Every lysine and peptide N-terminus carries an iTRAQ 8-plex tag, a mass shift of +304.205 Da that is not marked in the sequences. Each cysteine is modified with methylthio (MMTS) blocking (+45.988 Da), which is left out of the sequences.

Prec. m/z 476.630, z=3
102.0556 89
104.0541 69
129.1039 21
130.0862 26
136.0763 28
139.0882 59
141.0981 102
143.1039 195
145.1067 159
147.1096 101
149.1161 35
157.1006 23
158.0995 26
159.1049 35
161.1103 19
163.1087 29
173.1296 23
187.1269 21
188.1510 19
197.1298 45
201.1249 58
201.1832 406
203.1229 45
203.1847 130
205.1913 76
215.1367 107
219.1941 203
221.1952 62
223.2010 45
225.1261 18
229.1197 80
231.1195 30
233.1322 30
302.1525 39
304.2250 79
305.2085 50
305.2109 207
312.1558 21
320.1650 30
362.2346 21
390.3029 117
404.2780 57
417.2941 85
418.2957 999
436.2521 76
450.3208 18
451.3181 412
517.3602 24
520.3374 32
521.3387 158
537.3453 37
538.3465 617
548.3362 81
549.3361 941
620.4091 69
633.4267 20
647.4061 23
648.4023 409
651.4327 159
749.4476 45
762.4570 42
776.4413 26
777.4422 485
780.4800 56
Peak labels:
y1	451.3181
y2	538.3465
y3	651.4327
y4	780.4800
b1	418.2957
b2	549.3361
b3	648.4023
b4	777.4422
y2-H2O	520.3374
y3-H2O	633.4267
y4-H2O	762.4570
a1	390.3029
a2	521.3387
a3	620.4091
a4	749.4476
int(LS-CO)	173.1296
int(LS)	201.1249
int(VE)	229.1197
immonium E	102.0556
immonium M	104.0541
intact tag	305.2109
Candidate: LMVELSK - 0.90; or MLVELSK - 0.05
Modifications: only the fixed ones | Theoretical neutral mass: 1426.8679 Da | From protein: T-complex protein 1 subunit epsilon (CCT5, P48643) | Position in protein: 90-96 | Protein's organism: Homo sapiens | Residues whose order the peaks leave open: none

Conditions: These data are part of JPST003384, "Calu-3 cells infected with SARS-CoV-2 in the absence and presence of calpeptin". Taxon: Homo sapiens. Sample details: strain: Calu-3; material: cells. Digested with trypsin. Spectra from TripleTOF 5600.